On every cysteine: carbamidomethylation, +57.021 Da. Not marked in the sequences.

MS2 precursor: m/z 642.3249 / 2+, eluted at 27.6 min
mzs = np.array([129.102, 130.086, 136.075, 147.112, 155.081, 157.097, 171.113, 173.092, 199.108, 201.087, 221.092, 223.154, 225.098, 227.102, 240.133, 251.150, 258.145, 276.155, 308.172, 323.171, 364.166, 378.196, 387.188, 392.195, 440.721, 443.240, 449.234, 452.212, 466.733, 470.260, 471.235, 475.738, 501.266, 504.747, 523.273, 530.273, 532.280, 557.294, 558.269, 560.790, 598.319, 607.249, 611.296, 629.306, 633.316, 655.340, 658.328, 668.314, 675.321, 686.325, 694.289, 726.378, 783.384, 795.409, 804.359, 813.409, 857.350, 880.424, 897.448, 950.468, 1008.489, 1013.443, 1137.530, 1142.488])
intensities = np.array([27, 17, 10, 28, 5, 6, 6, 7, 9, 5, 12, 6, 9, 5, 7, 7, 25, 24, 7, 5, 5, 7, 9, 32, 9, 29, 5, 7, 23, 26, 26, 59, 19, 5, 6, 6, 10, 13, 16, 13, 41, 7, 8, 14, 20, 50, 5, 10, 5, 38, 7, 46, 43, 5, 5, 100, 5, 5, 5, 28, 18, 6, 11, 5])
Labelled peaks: 129.10 y1-H2O | 130.09 y1-NH3 | 136.08 Imm-Y | 147.11 y1 | 155.08 internal-GP | 171.11 internal-GL | 221.09 b2 | 223.15 internal-LH-CO | 225.10 internal-HS | 251.15 internal-LH | 258.15 y2-H2O | 276.16 y2 | 308.17 internal-GLH | 323.17 internal-PPQ | 387.19 y3-NH3 | 392.20 b8²⁺ | 440.72 b9²⁺ | 443.24 a4 | 452.21 internal-PPQE | 466.73 y9-H2O²⁺ | 471.24 b4 | 475.74 y9²⁺ | 501.27 y4 | 504.75 b10²⁺ | 523.27 y10-H2O²⁺ | 530.27 a5 | 532.28 y10²⁺ | 558.27 b5 | 560.79 y11²⁺ | 598.32 y5 | 611.30 b6-H2O | 629.31 b6 | 633.32 prec-H2O²⁺ | 655.34 y6 | 658.33 a7 | 668.31 b7-H2O | 686.33 b7 | 726.38 y7 | 783.38 b8 | 813.41 y8 | 880.42 b9 | 950.47 y9 | 1008.49 b10 | 1137.53 b11
ID: YGLHSAGPPQEK
ID confidence: 0.99
Monoisotopic mass: 1282.6306 Da
Bond coverage: 11 of 11
Source protein: Secretogranin-1 (CHGB, A0A6J2FIW5)
Residues: 210-221
Organism: Zalophus californianus
Neutral mass: 1282.635 Da
Residues whose order the peaks leave open: none

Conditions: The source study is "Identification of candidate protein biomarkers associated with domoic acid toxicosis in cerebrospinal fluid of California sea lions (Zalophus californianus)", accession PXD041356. Organism: Zalophus californianus. Sample details: material: cerebrospinal fluid; setting: stranded animals in rehabilitation, collected post-mortem. The digesting enzyme was trypsin. Note that the instrument was Orbitrap Fusion Lumos.